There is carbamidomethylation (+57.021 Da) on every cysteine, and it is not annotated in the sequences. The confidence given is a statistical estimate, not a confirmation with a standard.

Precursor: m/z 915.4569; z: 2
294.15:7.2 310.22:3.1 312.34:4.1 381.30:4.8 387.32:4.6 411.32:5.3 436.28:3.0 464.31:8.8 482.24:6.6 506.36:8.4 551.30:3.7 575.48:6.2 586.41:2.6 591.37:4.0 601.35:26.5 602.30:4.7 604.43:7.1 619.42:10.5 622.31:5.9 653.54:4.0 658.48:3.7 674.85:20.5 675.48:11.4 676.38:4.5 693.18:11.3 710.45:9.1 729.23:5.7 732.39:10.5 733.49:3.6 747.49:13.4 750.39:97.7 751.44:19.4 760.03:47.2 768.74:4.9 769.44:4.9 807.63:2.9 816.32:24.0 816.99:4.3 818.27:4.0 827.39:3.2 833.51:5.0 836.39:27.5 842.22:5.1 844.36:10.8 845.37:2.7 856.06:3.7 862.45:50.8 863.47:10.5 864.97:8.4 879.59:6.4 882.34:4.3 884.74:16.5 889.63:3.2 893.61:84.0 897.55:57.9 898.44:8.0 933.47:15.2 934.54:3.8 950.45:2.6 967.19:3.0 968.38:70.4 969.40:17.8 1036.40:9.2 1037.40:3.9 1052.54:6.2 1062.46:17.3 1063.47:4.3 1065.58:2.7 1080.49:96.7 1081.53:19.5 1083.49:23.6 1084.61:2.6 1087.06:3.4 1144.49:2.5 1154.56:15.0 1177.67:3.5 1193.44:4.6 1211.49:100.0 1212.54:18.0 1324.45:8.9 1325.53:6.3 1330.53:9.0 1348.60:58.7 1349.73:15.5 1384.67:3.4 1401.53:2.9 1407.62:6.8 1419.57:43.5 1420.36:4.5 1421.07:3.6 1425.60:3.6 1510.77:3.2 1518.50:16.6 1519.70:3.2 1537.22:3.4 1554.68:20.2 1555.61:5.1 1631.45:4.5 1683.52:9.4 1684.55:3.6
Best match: TPLVAHGADAFPFTEEK (0.99)
Monoisotopic mass: 1828.8996 Da
Mass error: -0.2 ppm
Matched intensity: 75%
Precursor neutral mass: 1828.899 Da
Residues the ladder does not order: E16-K17
Ion assignments: {"y4": 506.36, "y6 +PF": 750.39, "y7 +F": 897.55, "y8 +A": 968.38, "y9 +D": 1083.49, "y10 +A": 1154.56, "y11 +G": 1211.49, "y12 +H": 1348.60, "y12 2+": 674.85, "y13 +A": 1419.57, "y13 2+": 710.45, "y14 2+ +V": 760.03, "y15 2+ +L": 816.32, "y16 2+ +P": 864.97, "b4": 411.32, "b5 +A": 482.24, "b6 +H": 619.42, "b7 +G": 676.38, "b8 +A": 747.49, "b9 +D": 862.45, "b10 +A": 933.47, "b11 +F": 1080.49, "b12 +P": 1177.67, "b14 +FT": 1425.60, "b15 +E": 1554.68, "y6-H2O": 732.39, "y8-H2O": 950.45, "y11-H2O": 1193.44, "y12-H2O": 1330.53, "y13-H2O": 1401.53, "b3-H2O": 294.15, "b5-H2O": 464.31, "b6-H2O": 601.35, "b7-H2O": 658.48, "b9-H2O": 844.36, "b11-H2O": 1062.46, "b14-H2O": 1407.62, "a6": 591.37, "a11": 1052.54, "y6-H2O isotope": 733.49, "y6 isotope": 751.44, "b9-H2O isotope": 845.37, "b9 isotope": 863.47, "y7 isotope": 898.44, "b10 isotope": 934.54, "y8 isotope": 969.40, "b11-H2O isotope": 1063.47, "b11 isotope": 1081.53, "y9 isotope": 1084.61, "y11 isotope": 1212.54, "y12 isotope": 1349.73, "b15 isotope": 1555.61}

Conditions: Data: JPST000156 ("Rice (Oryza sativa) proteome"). Organism of origin: Oryza sativa. Sample details: material: undifferentiated cultured cells; extract: tryptic digest. The digesting enzyme was trypsin. Tandem mass spectra were obtained on LTQ Orbitrap. Fragments were measured at unit resolution, so match them within 0.5 m/z.